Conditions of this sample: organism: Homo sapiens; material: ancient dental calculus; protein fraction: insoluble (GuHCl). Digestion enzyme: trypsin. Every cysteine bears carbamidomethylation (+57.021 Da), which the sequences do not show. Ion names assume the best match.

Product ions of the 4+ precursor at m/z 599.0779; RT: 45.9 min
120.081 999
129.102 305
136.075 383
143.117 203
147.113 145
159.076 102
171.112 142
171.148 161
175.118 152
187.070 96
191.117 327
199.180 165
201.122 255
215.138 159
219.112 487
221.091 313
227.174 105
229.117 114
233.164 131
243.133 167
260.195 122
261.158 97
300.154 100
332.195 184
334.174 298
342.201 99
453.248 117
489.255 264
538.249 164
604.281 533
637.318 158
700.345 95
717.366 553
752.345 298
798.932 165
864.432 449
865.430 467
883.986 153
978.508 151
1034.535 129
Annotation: 129.102 y1-H2O, 798.932 y14(2+), 883.986 y16(2+), 147.113 y1, 260.195 y2, 159.076 a2, 300.154 b3, 187.070 b2
Top candidate: ADLEVVAVN(deam)DLTDNKTLAHLLK - 30%; alternatively ADLEVVAVNDLTDN(deam)KTLAHLLK - 25%; alternatively ADIEVVAVNDLTDN(deam)KTLAHLLK - 25%
Neutral mass: 2392.282 Da